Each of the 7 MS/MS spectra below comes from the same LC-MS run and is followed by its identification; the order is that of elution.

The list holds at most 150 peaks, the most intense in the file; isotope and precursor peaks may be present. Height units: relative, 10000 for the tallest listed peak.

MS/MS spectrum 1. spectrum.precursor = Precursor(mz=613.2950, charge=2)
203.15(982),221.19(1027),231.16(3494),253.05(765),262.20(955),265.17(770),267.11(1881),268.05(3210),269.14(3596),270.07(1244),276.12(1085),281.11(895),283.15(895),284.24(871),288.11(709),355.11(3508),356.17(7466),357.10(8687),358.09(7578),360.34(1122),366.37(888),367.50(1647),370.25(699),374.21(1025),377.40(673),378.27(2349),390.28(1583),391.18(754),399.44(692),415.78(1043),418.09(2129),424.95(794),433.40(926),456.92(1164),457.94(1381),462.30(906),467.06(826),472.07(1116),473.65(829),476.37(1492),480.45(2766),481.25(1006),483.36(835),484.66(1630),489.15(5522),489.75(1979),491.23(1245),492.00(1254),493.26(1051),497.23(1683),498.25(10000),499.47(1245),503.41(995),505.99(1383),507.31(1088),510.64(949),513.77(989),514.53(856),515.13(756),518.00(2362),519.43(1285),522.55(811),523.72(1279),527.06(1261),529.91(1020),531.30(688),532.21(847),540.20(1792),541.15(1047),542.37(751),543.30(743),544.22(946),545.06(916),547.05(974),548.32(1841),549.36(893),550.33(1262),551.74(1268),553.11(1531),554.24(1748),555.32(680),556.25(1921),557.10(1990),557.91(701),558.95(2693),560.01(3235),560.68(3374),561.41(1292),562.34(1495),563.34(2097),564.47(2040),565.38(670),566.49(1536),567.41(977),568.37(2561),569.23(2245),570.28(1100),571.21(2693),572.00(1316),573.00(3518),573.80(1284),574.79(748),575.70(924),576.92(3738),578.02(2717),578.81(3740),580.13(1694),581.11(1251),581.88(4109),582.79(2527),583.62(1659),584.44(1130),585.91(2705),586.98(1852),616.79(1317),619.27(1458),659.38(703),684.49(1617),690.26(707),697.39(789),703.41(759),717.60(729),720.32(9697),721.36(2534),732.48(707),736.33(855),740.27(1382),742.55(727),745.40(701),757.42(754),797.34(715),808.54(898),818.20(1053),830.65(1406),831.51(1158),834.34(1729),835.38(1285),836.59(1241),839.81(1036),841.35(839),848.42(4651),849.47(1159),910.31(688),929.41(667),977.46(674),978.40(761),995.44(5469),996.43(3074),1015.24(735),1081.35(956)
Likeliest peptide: TEFQTTQQSR
ID confidence: 99%
Precursor mass error: +1.6 ppm | Bonds covered: 6 of 9 | Order not fixed by the main ion series: T1-E2, T6-Q7, S9-R10
Peak assignments: 203.15 [a(2)], 231.16 [b(2)], 262.20 [y(2)], 378.27 [b(3)], 390.28 [y(3)], 489.15 [b(4)-NH3], 498.25 [y(8) 2+], 619.27 [y(5)], 690.26 [b(6)-H2O], 703.41 [y(6)-NH3], 720.32 [y(6)], 721.36 [y(6) M+1], 848.42 [y(7)], 849.47 [y(7) M+1], 977.46 [y(8)-H2O], 978.40 [y(8)-NH3], 995.44 [y(8)], 996.43 [y(8) M+1]

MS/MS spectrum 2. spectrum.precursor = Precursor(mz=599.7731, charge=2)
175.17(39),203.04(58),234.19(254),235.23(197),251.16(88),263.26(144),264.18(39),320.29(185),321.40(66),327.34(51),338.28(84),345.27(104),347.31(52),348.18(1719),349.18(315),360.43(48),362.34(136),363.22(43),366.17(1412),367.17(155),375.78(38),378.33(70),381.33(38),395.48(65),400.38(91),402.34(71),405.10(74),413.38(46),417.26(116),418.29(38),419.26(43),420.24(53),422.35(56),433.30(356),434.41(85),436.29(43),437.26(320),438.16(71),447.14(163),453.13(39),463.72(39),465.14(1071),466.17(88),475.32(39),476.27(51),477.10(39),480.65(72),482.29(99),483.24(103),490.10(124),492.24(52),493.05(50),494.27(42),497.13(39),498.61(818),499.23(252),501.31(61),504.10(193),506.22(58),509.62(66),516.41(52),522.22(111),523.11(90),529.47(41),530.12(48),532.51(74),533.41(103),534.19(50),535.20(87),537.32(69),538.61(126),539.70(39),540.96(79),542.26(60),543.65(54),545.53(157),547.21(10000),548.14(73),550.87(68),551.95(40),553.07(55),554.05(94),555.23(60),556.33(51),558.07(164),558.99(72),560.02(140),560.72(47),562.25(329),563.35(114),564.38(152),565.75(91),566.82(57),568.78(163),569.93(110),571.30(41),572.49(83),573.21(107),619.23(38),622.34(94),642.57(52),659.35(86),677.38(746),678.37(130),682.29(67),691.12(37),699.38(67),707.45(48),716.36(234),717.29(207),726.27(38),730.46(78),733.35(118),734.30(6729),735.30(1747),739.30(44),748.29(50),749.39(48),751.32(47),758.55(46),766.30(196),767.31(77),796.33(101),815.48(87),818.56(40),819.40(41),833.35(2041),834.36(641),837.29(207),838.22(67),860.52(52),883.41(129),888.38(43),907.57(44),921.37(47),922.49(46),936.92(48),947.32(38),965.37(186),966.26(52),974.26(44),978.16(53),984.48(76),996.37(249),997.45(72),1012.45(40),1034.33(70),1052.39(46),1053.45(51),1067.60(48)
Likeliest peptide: YGDEPDFLSR
ID confidence: 90%
Precursor mass error: +1.2 ppm | Bonds covered: 3 of 9 | Order not fixed by the main ion series: Y1-E4, F7-R10
Peak assignments: 437.26 [a(4)], 465.14 [b(4)], 466.17 [b(4) M+1], 562.25 [b(5)], 563.35 [b(5) M+1], 677.38 [b(6)], 678.37 [b(6) M+1], 716.36 [y(6)-H2O], 734.30 [y(6)], 735.30 [y(6) M+1], 996.37 [a(9)]

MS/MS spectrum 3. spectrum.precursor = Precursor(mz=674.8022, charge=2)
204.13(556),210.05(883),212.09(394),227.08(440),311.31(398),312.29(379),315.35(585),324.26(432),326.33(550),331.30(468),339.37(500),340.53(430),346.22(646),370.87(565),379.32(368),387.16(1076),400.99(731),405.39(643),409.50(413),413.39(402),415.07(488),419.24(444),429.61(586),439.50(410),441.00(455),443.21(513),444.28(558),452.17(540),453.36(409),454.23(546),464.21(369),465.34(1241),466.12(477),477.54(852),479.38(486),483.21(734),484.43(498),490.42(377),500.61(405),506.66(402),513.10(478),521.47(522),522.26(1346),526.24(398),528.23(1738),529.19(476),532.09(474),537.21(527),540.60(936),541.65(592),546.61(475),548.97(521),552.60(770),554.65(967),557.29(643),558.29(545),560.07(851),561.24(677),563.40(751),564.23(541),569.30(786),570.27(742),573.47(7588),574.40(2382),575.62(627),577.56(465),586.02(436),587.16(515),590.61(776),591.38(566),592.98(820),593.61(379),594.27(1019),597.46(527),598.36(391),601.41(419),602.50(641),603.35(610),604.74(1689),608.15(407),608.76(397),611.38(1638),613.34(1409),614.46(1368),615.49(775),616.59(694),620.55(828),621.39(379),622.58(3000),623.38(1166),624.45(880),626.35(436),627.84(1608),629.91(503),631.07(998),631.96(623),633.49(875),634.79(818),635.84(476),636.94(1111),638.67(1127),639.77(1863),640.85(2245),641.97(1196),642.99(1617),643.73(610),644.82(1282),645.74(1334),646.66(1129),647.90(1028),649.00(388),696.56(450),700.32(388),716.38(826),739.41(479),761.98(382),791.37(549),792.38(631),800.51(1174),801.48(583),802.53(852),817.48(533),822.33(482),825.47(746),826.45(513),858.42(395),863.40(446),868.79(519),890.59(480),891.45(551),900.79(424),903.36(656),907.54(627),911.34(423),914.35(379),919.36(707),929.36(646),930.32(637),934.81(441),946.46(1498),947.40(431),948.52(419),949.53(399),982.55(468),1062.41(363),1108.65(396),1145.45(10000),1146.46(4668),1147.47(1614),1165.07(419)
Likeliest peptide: WTGGM(ox)GDQGPAAGK
ID confidence: 85%
Precursor mass error: +1.6 ppm | Bonds covered: 4 of 13 | Order not fixed by the main ion series: W1-M5, G6-G9, G13-K14
Peak assignments: 204.13 [y(2)], 346.22 [y(4)], 443.21 [y(5)], 611.38 [y(7)-NH3], 800.51 [y(9)], 801.48 [y(9) M+1], 1145.45 [b(12)], 1146.46 [b(12) M+1]

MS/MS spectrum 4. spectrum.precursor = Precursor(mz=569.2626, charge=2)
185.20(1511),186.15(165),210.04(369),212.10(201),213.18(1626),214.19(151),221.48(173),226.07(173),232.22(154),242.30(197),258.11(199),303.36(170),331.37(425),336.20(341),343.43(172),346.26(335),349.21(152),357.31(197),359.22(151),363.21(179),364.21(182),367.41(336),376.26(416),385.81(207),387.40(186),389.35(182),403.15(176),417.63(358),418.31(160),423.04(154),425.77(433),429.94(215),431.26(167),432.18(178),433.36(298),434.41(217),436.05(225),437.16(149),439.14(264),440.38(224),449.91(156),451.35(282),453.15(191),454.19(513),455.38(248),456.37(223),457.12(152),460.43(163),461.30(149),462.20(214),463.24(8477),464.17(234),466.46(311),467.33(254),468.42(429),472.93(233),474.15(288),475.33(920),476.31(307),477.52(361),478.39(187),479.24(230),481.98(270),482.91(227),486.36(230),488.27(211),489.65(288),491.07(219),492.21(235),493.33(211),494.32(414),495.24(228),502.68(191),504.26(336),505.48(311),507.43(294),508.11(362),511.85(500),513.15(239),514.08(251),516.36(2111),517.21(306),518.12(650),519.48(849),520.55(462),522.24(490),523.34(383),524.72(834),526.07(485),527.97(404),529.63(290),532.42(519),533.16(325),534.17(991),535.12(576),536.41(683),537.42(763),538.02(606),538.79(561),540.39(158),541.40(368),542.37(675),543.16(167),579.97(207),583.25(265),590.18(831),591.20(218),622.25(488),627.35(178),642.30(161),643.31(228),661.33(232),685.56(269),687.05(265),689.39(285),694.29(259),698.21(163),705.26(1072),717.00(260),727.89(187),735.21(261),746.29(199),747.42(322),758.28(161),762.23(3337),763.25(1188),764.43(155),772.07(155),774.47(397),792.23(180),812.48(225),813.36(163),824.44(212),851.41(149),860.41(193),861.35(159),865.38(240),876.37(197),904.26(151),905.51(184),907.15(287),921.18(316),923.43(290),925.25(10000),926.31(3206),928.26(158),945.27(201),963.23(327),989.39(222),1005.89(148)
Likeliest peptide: VIYGDDENGR
ID confidence: 99%
Precursor mass error: +0.7 ppm | Bonds covered: 5 of 9 | Order not fixed by the main ion series: V1-I2, E7-R10
Peak assignments: 185.20 [a(2)], 213.18 [b(2)], 376.26 [b(3)], 463.24 [y(8) 2+], 475.33 [y(4)], 476.31 [y(4) M+1], 590.18 [y(5)], 591.20 [y(5) M+1], 705.26 [y(6)], 762.23 [y(7)], 763.25 [y(7) M+1], 925.25 [y(8)], 926.31 [y(8) M+1]

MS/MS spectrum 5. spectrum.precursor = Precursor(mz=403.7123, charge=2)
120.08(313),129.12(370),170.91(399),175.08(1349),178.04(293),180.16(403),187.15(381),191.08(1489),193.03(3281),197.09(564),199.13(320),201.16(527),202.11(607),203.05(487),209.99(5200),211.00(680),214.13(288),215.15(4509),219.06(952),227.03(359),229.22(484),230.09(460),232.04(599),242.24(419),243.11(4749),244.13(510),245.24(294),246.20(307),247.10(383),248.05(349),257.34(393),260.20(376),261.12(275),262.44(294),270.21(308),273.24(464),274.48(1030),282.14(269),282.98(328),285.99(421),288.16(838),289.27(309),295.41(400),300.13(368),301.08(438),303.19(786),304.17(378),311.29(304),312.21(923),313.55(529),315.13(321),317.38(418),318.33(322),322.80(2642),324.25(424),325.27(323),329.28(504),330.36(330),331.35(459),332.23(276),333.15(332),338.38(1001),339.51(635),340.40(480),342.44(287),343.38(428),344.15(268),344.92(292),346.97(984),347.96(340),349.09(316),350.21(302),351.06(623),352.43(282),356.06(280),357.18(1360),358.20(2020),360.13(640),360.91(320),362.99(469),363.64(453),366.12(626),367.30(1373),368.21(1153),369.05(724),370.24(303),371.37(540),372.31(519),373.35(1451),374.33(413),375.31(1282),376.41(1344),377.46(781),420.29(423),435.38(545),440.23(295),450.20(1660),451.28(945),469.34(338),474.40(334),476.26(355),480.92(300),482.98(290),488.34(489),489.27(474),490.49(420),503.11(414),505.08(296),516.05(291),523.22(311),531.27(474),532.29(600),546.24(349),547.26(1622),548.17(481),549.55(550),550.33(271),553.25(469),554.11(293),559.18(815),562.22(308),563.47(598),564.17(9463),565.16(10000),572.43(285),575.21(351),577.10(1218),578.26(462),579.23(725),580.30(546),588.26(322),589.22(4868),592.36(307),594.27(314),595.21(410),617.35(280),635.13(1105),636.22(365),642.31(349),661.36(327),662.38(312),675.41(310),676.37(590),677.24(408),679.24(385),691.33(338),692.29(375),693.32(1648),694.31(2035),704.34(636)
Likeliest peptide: LGSNPYR
ID confidence: 90%
Precursor mass error: +2.2 ppm | Bonds covered: 2 of 6 | Order not fixed by the main ion series: G2-Y6
Peak assignments: 175.08 [y(1)], 338.38 [y(2) or y(6)-H2O 2+], 693.32 [y(6)]

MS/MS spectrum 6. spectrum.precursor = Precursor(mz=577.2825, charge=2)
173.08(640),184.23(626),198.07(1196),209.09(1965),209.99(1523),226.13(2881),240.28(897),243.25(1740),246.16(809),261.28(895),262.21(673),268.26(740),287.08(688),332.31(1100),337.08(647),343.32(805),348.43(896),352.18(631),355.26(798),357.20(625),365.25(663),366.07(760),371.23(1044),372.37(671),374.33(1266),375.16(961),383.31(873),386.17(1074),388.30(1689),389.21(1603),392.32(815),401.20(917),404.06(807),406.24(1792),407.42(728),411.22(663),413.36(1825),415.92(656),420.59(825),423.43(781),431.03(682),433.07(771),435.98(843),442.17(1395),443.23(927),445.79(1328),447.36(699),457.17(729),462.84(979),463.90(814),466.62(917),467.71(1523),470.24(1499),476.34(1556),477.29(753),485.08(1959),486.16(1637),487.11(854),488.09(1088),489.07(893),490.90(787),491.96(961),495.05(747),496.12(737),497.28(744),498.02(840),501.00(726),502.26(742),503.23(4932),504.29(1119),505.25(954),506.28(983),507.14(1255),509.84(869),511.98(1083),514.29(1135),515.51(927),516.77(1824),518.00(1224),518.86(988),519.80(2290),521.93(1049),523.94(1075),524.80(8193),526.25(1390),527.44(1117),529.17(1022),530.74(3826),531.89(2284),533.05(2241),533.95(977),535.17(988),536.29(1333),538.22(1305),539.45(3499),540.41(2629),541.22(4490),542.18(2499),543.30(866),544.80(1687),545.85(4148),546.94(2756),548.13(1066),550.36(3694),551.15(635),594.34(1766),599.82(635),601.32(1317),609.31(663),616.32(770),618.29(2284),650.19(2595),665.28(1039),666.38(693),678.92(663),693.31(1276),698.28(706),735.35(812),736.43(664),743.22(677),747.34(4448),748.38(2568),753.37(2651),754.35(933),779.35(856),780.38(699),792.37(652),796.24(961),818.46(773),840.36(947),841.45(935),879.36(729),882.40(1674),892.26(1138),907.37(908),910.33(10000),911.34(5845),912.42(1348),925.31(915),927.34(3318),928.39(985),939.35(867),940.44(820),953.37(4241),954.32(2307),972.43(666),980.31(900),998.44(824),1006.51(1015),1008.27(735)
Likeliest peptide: NKYEDEINK isolated at M+1
ID confidence: 90%
Bonds covered: 5 of 8 | Order not fixed by the main ion series: N1-K2, I7-K9
Peak assignments: 226.13 [b(2)-NH3], 357.20 [y(3)-NH3], 374.33 [y(3) or y(6) 2+], 406.24 [b(3)], 503.23 [y(4)], 504.29 [y(4) M+1], 535.17 [b(4)], 618.29 [y(5)], 650.19 [b(5)], 747.34 [y(6)], 748.38 [y(6) M+1], 779.35 [b(6)], 910.33 [y(7)], 911.34 [y(7) M+1]

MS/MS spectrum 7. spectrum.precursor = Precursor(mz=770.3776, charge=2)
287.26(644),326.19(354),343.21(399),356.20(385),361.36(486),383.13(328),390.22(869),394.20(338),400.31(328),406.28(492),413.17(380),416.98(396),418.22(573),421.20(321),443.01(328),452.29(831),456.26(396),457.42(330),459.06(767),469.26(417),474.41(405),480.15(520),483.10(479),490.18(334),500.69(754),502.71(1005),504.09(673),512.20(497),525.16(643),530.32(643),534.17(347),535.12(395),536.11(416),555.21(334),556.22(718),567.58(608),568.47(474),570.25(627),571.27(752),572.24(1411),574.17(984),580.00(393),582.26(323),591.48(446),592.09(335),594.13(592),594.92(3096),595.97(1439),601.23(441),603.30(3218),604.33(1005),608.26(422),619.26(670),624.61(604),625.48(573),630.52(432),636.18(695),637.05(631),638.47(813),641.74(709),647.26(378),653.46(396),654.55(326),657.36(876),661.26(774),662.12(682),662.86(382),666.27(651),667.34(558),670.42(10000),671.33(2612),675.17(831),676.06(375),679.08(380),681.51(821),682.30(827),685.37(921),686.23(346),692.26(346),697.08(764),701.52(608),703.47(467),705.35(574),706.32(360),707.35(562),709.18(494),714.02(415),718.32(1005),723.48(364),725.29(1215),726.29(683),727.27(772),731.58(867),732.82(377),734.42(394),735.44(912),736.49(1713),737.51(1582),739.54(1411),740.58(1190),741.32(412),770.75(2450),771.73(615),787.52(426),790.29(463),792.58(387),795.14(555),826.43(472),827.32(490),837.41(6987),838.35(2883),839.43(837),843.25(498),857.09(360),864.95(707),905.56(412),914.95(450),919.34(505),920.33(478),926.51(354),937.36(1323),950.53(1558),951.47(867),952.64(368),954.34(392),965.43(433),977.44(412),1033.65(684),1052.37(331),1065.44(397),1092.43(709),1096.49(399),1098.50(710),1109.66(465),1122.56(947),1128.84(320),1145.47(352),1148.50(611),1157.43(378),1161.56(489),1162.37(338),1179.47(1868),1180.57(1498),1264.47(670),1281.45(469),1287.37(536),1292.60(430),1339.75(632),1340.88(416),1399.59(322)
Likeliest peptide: SIC(cam)GGDIAYNQITK
ID confidence: 99%
Precursor mass error: +0.5 ppm | Bonds covered: 7 of 13 | Order not fixed by the main ion series: S1-I2, C3-G4, A8-Y9, N10-I12, T13-K14
Peak assignments: 390.22 [a(4)], 418.22 [b(4)], 572.24 [b(6)-H2O], 603.30 [y(5)], 604.33 [y(5) M+1], 670.42 [y(12) 2+], 837.41 [y(7)], 838.35 [y(7) M+1], 919.34 [b(9)-H2O], 937.36 [b(9)], 950.53 [y(8)], 951.47 [y(8) M+1], 1065.44 [y(9)], 1122.56 [y(10)], 1179.47 [b(11) or y(11)], 1292.60 [b(12)]

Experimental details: The sample was sourced from Drosophila melanogaster. Experimental condition: material: whole larvae; genotype: act-Gal4, Gal80ts > UAS-RFP; treatment: RFP-Trap pull-down of RFP alone (control); time: 18 h transgene expression; extract: RFP-Trap immunoprecipitate. The protein sample was treated with trypsin for digestion. Fragmentation by CID; spectra measured on LTQ Orbitrap Velos. Fragment m/z values are accurate only to about 0.5.